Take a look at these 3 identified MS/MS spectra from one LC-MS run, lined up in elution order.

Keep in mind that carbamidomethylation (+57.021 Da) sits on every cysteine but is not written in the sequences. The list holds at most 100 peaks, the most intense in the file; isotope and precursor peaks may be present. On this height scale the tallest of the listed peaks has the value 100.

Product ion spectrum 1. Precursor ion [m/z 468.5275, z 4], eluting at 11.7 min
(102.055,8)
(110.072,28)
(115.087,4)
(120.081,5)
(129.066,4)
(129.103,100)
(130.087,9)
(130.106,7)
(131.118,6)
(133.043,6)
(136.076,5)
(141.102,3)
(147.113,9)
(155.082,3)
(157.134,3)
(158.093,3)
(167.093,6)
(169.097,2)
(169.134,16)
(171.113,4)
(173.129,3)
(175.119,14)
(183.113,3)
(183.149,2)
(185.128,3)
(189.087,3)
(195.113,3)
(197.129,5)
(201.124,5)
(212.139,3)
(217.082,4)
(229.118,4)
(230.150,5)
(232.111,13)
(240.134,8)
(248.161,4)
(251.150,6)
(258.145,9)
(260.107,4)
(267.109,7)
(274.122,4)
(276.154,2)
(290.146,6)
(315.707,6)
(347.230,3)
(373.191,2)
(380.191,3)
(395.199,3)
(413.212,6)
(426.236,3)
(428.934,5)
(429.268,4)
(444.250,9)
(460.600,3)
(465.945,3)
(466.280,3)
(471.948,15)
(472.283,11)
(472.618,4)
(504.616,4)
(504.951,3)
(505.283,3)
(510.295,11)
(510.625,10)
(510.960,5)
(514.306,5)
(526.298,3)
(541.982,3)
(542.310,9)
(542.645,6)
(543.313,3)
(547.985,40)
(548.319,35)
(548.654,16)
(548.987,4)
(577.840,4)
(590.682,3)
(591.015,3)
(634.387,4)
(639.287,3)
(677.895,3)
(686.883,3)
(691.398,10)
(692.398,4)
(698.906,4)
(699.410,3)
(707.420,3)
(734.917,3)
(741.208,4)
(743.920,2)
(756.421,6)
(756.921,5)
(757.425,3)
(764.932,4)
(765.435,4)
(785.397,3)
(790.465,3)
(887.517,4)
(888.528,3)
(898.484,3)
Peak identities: 102.055 imm(E), 158.093 y1-17, 175.119 y1, 212.139 b2-18, 230.150 b2, 315.707 y5(2+), 428.934 y10(3+), 429.268 y10(3+) M+1, 471.948 y11(3+), 472.283 y11(3+) M+1, 472.618 y11(3+) M+2, 510.295 y12(3+), 514.306 y4-17, 547.985 y13(3+), 548.319 y13(3+) M+1, 548.654 y13(3+) M+2, 548.987 y13(3+) M+3, 577.840 y9-17(2+), 590.682 y14(3+), 591.015 y14(3+) M+1, 634.387 y10-17(2+), 698.906 y11-17(2+), 699.410 y11-17(2+) M+1, 707.420 y11(2+), 756.421 y12-17(2+), 756.921 y12-17(2+) M+1, 757.425 y12-17(2+) M+2, 764.932 y12(2+), 765.435 y12(2+) M+1
Leading candidate: TKLDELKRQEVSRLR [99%]
Molecular formula: C79H143N27O25
Share of listed intensity explained: 34%
Organism: Homo sapiens

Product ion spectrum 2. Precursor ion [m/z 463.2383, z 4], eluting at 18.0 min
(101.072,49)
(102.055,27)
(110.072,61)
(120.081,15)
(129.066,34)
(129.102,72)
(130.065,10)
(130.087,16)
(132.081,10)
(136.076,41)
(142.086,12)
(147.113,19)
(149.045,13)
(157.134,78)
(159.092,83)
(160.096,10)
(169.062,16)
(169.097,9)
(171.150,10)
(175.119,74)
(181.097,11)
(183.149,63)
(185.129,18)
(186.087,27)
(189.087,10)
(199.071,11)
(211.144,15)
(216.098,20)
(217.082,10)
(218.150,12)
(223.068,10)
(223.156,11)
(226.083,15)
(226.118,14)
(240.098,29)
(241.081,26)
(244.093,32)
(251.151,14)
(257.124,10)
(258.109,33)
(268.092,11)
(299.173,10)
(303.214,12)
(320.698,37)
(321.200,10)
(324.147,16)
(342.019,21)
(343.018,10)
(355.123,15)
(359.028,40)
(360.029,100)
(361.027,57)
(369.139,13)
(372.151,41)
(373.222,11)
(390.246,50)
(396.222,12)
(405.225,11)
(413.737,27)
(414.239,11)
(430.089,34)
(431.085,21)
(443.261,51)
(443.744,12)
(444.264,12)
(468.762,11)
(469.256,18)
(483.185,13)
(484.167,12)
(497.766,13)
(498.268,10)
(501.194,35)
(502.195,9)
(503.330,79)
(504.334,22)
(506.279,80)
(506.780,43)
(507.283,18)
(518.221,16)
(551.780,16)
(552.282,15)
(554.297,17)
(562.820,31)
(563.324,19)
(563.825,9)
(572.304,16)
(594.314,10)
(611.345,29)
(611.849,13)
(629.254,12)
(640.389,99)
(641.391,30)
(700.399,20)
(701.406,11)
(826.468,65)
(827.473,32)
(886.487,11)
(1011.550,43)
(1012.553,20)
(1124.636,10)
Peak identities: 101.072 imm(Q), 102.055 imm(E), 110.072 imm(H), 159.092 imm(W), 160.096 imm(W) M+1, 175.119 y1, 183.149 int. PL-28, 186.087 int. GQ, 211.144 int. PL, 216.098 a2, 223.156 int. HL-28, 226.083 b2-18, 226.118 int. QP, 240.098 int. EQ-18, 244.093 b2, 251.151 int. HL, 258.109 int. EQ, 299.173 int. LGQ, 303.214 y2, 320.698 y5(2+), 321.200 y5(2+) M+1, 324.147 int. WH, 355.123 b3-17, 372.151 b3, 373.222 y3-17, 390.246 y3, 396.222 int. QPLG, 405.225 y6-17(2+), 413.737 y6(2+), 414.239 y6(2+) M+1, 468.762 y7-18(2+), 469.256 y7-17(2+), 483.185 b4-18, 484.167 b4-17, 497.766 y8-17(2+), 498.268 y8-17(2+) M+1, 501.194 b4, 502.195 b4 M+1, 503.330 y4, 504.334 y4 M+1, 506.279 y8(2+), 506.780 y8(2+) M+1, 507.283 y8(2+) M+2, 562.820 y9(2+), 563.324 y9(2+) M+1, 563.825 y9(2+) M+2, 611.345 y10(2+), 611.849 y10(2+) M+1, 629.254 b5, 640.389 y5, 641.391 y5 M+1, 826.468 y6, 827.473 y6 M+1, 1011.550 y8, 1012.553 y8 M+1, 1124.636 y9
Leading candidate: NEQEQPLGQWHLSKR [99%]
Molecular formula: C80H124N26O25
Share of listed intensity explained: 62%
Organism: Homo sapiens

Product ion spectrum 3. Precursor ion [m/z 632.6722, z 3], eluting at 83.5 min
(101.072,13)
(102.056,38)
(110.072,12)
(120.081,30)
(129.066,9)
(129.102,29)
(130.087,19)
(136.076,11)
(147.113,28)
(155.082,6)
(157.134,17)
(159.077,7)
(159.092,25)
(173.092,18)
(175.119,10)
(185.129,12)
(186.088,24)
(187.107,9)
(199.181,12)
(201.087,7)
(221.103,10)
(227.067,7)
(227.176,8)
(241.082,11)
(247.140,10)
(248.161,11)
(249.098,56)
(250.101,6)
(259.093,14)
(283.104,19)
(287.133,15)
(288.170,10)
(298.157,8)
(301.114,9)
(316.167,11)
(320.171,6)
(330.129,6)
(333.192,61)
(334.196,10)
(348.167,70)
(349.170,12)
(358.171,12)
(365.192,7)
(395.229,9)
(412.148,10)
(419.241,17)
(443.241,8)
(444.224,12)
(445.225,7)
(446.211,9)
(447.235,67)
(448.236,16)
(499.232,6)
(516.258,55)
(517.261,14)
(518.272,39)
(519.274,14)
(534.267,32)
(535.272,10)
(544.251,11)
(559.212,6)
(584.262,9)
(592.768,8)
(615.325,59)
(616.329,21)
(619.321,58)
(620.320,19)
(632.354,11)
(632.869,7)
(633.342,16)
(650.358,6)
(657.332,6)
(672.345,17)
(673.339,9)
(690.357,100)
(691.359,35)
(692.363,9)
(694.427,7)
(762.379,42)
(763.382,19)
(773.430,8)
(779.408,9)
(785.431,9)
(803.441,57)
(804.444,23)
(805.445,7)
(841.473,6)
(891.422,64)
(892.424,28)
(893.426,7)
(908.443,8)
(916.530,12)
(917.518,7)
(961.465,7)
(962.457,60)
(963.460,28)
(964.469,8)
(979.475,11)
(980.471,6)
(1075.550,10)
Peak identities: 101.072 a1, 102.056 imm(E), 110.072 imm(H), 129.102 y1-18, 130.087 y1-17, 147.113 y1, 155.082 int. AT-18, 157.134 int. AL-28, 159.077 int. TG, 159.092 imm(W), 173.092 int. AT, 185.129 int. AL, 186.088 int. GQ, 187.107 int. VS, 199.181 int. LL-28, 201.087 int. EA, 227.176 int. LL, 241.082 int. EE-18, 249.098 b2-17, 250.101 b2-17 M+1, 259.093 int. EE, 287.133 int. TGQ, 316.167 y2-17, 330.129 int. EEA, 333.192 y2, 334.196 y2 M+1, 348.167 b3-17, 349.170 b3-17 M+1, 358.171 int. ATGQ, 365.192 b3, 443.241 y3-18, 444.224 y3-17, 445.225 y3-17 M+1, 446.211 b8-17(2+), 447.235 b4-17, 448.236 b4-17 M+1, 518.272 y4, 519.274 y4 M+1, 534.267 b5-17, 535.272 b5-17 M+1, 619.321 y5, 620.320 y5 M+1, 650.358 b6, 672.345 y6-18, 673.339 y6-17, 690.357 y6, 691.359 y6 M+1, 692.363 y6 M+2, 762.379 b7-17, 763.382 b7-17 M+1, 779.408 b7, 785.431 y7-18, 803.441 y7, 804.444 y7 M+1, 805.445 y7 M+2, 891.422 b8-17, 892.424 b8-17 M+1, 893.426 b8-17 M+2, 908.443 b8, 916.530 y8, 961.465 b9-18, 962.457 b9-17, 963.460 b9-17 M+1, 964.469 b9-17 M+2, 979.475 b9, 980.471 b9 M+1, 1075.550 b10-17
Leading candidate: QHVVSVEEALLATGQWK at M+1 [90%]
Molecular formula: C85H135N23O26
Share of listed intensity explained: 77%
Organism: Homo sapiens

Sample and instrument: The sample was obtained from Homo sapiens. Cell supernatant (secreted proteins) digested for bottom-up label-free proteomics; data-dependent LC-MS/MS on a Q Exactive Orbitrap; MaxQuant identification and label-free quantification. The sample: strain: normal human dermal fibroblasts (primary); material: cell culture supernatant (secreted proteins); treatment: untreated control; method: label-free DDA, Q Exactive. Digested with trypsin. Ion dissociation was performed by HCD.